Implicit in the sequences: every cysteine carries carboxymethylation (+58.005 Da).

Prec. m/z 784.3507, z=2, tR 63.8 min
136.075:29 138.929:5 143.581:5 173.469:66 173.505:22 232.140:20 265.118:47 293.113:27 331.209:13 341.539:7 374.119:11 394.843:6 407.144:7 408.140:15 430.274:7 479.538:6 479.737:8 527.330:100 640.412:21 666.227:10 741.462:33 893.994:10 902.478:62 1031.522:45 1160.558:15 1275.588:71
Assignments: 136.075 (imm. Y) | 232.140 (y2) | 265.118 (a2) | 293.113 (b2) | 331.209 (y3) | 374.119 (internal EDE) | 408.140 (b3) | 430.274 (y4) | 527.330 (y5) | 640.412 (y6) | 666.227 (b5) | 741.462 (y7) | 902.478 (y8) | 1031.522 (y9) | 1160.558 (y10) | 1275.588 (y11)
Call: YEDEECTLPVVGR [0.99]
Calculated mass: 1566.6872 Da
Explained intensity: 79%
Cleavages seen: 10 of 12
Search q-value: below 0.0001
Neutral mass: 1566.687 Da

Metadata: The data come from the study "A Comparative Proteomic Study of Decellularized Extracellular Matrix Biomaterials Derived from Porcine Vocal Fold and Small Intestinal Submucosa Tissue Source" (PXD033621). organism=Sus scrofa. Recorded for this sample: material: vocal fold; treatment: native (not decellularized). Digestion protease: trypsin. These spectra were measured on Orbitrap Fusion.